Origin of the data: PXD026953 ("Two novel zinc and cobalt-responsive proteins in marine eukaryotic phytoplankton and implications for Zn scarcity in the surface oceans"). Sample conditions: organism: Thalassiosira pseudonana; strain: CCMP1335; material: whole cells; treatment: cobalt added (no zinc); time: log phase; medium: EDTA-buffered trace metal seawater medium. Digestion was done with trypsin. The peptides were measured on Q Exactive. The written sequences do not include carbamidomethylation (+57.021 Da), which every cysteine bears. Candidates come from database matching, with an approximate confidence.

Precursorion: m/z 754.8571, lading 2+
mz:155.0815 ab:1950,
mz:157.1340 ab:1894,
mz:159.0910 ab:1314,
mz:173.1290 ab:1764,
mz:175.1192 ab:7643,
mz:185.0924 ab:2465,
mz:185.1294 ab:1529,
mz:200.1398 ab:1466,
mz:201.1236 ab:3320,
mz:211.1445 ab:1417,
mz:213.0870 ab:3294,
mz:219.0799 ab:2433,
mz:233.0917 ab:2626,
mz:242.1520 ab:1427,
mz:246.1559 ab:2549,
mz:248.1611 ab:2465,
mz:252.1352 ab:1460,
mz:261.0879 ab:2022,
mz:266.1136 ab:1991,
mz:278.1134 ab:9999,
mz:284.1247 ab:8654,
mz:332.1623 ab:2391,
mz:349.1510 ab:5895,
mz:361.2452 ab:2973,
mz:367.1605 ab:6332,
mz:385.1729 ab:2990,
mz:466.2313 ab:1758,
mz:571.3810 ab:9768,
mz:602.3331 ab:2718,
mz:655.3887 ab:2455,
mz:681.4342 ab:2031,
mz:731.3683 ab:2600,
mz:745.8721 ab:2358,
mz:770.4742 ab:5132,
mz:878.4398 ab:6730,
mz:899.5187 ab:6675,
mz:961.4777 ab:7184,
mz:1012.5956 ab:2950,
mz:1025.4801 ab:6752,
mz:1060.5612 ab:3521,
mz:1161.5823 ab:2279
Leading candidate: DPATVM(ox)FELNEAR
Confidence: very strong, 99%
Modified residues: oxidation on M6
Calculated monoisotopic mass: 1507.6977 Da
Precursor error: +1.3 ppm
Backbone bonds with an ion: 9 of 12
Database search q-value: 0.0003
From protein: Multifunctional fusion protein (rbcS, A0A8F0WFD7)
Location: 61-73
Precursor neutral mass: 1507.700 Da
Order not fixed by the main ion series: D1-P2, L9-E11
Marked peaks:
- y1, 175.1192
- a2, 185.0924
- b2, 213.0870
- y2, 246.1559
- b3-H2O, 266.1136
- b3, 284.1247
- b4-H2O, 367.1605
- b4, 385.1729
- b5-H2O, 466.2313
- y5, 602.3331
- y6, 731.3683
- y7, 878.4398
- y8-CH4SO, 961.4777
- y8, 1025.4801